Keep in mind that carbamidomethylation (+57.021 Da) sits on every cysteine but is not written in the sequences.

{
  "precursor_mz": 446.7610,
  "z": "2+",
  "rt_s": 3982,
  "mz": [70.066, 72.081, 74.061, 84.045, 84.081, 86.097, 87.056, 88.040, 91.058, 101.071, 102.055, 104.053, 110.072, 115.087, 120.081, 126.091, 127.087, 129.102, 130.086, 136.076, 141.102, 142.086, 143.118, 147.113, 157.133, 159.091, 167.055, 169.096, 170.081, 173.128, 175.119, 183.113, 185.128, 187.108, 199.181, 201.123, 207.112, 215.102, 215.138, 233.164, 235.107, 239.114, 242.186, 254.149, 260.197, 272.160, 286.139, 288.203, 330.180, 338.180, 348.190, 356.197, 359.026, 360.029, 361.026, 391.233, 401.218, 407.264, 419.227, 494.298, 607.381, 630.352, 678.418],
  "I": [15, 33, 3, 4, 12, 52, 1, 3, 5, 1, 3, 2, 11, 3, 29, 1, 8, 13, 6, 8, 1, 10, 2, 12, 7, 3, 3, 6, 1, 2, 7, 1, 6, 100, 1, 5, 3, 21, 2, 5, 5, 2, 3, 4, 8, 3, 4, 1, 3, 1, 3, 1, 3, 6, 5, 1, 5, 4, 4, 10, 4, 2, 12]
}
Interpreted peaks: 147.113 y1 +K | 260.197 y2 +L | 407.264 y3 +F | 494.298 y4 +S | 607.381 y5 +I | 678.418 y6 +A | 215.102 b2 +DV | 286.139 b3 +A | 129.102 y1-18 | 130.086 y1-17 | 242.186 y2-18 | 88.040 a1 | 187.108 a2 | 157.133 int(AI-28) | 173.128 int(IS-28) | 183.113 int(IS-18) | 185.128 int(AI) | 201.123 int(IS) | 207.112 int(SF-28) | 235.107 int(SF) | 254.149 int(AIS-18) | 272.160 int(AIS) | 330.180 int(ISF-18) | 348.190 int(ISF) | 419.227 int(AISF) | 72.081 immonium V | 84.081 immonium K-17 | 86.097 immonium L/I | 120.081 immonium F
Best candidate: DVAISFLK (99%)
Modified residues: none | Precursor error: +1.0 ppm | Matched intensity: 74% | Source protein: GS catalytic domain-containing protein (PANT1444_LOCUS1735, A0A7S0DYV9) | Position in protein: 525-532 | Measured neutral mass: 891.507 Da | Residues the ladder does not order: D1-V2

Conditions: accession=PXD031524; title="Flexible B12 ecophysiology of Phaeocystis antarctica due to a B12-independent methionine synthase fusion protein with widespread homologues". Species sampled: Phaeocystis antarctica. Cleavage enzyme: trypsin. Data were collected on Q Exactive.